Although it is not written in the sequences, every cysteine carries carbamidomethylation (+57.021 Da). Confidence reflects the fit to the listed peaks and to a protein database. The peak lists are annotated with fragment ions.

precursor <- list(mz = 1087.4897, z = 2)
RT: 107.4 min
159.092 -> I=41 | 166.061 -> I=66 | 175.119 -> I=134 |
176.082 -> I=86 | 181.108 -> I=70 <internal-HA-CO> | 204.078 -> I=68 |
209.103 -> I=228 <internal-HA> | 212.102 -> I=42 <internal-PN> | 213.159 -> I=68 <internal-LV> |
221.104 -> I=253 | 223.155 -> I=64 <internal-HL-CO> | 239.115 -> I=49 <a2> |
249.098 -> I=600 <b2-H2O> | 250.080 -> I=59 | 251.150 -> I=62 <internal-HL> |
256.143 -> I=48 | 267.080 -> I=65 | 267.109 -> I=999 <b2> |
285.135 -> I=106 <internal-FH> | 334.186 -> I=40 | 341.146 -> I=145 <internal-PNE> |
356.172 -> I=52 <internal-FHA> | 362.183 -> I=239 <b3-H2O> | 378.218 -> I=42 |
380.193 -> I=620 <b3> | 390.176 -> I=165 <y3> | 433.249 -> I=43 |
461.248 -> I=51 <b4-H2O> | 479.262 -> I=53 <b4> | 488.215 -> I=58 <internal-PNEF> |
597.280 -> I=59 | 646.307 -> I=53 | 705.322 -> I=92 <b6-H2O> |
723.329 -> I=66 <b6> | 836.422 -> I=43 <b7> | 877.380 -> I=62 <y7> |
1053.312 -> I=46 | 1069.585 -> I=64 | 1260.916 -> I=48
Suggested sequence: EHLVEDLETGSSPNEFHAY
How sure: probable
Mods: none; Chemical formula: C95H136N24O35; Share of listed intensity explained: 76%; Backbone bonds with an ion: 7 of 18; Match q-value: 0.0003; From protein: Calcium-transporting ATPase (CHLRE_02g145100v5, A0A2K3E3U6); Location: 4-22; Protein's organism: Chlamydomonas reinhardtii; Termini: one end was not made by the enzyme

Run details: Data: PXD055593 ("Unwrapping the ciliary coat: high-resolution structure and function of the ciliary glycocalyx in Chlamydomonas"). The sample was taken from Chlamydomonas reinhardtii. The peptides result from digestion with trypsin. The spectra come from Q Exactive HF, and fragmentation was by HCD.